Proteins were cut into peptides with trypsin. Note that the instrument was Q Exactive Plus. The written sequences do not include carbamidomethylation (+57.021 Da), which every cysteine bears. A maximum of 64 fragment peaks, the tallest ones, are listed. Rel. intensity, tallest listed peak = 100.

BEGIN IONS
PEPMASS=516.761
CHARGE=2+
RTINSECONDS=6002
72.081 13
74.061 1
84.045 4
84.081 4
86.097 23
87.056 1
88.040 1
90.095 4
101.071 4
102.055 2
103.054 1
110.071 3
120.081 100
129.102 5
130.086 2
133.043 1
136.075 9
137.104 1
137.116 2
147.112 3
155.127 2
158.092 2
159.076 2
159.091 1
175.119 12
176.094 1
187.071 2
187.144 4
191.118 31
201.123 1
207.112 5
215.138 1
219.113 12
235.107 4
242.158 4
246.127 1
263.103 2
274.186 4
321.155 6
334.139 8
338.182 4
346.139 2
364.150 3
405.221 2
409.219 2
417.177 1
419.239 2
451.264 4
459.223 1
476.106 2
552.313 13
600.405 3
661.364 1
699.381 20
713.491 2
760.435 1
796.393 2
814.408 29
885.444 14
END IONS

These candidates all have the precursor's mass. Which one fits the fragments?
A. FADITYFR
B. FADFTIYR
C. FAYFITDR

(B)
Match counts for b and y ions: 6 for A, 9 for B and 4 for C.

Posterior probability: 0.99
Fragment annotation:
y1	175.12
y2	338.18
y3	451.26
y4	552.31
y5	699.38
y6	814.41
y7	885.44
b2	219.11
b3	334.14
y1-NH3	158.09
y2-NH3	321.16
y6-H2O	796.39
a2	191.12
AD-CO internal	159.08
AD internal	187.07
TI-CO internal	187.14
TI internal	215.14
DF-CO internal	235.11
DF internal	263.10
DFT-H2O internal	346.14
DFT internal	364.15
Imm-T	74.06
Imm-L/I	86.10
Imm-D	88.04
Imm-F	120.08
Imm-Y	136.08